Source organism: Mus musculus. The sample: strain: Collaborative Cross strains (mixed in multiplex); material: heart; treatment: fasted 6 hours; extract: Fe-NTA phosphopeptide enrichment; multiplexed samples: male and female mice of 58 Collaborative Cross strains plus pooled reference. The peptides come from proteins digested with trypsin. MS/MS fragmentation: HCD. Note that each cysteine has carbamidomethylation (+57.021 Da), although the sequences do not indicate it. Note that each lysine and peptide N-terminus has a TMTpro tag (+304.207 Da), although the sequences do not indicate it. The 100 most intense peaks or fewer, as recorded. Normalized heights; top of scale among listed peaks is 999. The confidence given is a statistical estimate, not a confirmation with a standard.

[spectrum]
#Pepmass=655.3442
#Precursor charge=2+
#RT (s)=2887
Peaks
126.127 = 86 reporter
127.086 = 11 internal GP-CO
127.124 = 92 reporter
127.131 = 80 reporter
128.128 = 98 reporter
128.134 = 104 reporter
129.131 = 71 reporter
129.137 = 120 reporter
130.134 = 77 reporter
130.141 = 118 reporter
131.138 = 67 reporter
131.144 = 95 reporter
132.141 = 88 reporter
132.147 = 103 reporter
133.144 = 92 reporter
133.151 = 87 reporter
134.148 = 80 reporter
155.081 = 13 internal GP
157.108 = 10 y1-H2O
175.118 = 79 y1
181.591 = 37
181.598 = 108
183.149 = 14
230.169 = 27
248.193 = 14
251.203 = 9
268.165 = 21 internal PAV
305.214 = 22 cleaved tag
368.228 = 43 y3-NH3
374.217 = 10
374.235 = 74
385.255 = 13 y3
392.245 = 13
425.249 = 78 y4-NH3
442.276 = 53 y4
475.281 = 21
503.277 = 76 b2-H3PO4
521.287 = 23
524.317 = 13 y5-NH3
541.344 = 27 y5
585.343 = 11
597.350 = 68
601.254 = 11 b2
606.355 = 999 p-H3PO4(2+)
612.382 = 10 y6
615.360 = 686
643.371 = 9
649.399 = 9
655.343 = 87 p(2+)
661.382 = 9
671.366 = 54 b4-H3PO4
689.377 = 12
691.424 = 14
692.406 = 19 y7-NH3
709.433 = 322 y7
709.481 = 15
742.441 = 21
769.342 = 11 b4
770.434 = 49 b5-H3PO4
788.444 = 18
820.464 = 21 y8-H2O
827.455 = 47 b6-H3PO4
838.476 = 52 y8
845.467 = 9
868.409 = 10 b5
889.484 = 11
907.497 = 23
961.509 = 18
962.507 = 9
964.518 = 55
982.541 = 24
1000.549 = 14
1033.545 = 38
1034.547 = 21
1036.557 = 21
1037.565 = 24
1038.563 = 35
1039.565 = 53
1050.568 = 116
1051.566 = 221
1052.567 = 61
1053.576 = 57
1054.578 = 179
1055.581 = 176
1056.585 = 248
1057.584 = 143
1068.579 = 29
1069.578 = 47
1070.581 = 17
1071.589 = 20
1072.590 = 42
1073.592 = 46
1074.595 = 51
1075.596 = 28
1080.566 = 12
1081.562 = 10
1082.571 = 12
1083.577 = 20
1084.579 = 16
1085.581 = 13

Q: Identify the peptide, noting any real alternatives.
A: S[Phospho]EPAVGPLR (very strong, 99%)

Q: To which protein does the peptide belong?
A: Sorbin and SH3 domain-containing protein 2 (Sorbs2, Q3UTJ2), residues 339 to 347.

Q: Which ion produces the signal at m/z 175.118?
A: m/z 175.118, ion y1, the last residue (R), charge 1+.